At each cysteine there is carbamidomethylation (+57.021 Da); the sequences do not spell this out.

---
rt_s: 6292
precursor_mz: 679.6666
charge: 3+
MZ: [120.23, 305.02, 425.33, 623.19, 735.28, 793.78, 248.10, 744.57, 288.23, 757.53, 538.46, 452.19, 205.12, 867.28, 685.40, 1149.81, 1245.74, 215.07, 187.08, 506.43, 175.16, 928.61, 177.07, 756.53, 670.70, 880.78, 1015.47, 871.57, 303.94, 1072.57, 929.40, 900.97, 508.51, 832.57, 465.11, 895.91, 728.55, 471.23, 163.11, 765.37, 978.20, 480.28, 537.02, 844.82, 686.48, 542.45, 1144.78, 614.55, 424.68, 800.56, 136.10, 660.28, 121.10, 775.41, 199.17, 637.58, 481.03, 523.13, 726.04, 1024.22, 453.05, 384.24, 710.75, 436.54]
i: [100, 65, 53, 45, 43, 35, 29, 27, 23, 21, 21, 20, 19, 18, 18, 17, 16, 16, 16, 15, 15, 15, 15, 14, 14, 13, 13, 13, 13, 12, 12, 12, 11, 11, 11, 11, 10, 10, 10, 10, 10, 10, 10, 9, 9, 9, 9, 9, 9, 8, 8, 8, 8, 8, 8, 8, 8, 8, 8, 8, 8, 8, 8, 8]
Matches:
#1 (carb)-GFGFVELGDGSGDAFLHIR (prob. 85%)
PTMs: carbamylation on the N-terminus
Chemical formula: C92H133N25O28
Precursor error: +1.4 ppm
Share of listed intensity explained: 54%
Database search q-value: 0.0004
Observed mass: 2035.978 Da
Fragment assignments:
120.23	imm F
175.16	y1
248.10	b2
288.23	y2
305.02	b3
425.33	y3
436.54	y7(2+)
452.19	b4
453.05	b4 isotope
508.51	y9(2+)
537.02	y10(2+)
538.46	y4
623.19	y12(2+)
685.40	y5
686.48	y5 isotope
756.53	y6
775.41	b7-18
793.78	y15(2+)
867.28	y16(2+)
871.57	y7
895.91	y17(2+)
928.61	y8
1015.47	y9
1072.57	y10

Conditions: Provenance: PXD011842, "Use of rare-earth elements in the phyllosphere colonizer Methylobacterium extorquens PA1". The material is from Methylorubrum extorquens PA1. Digestion was done with trypsin. Measured on Orbitrap Fusion (HCD). Low-resolution MS/MS; allow 0.5 m/z on fragment masses.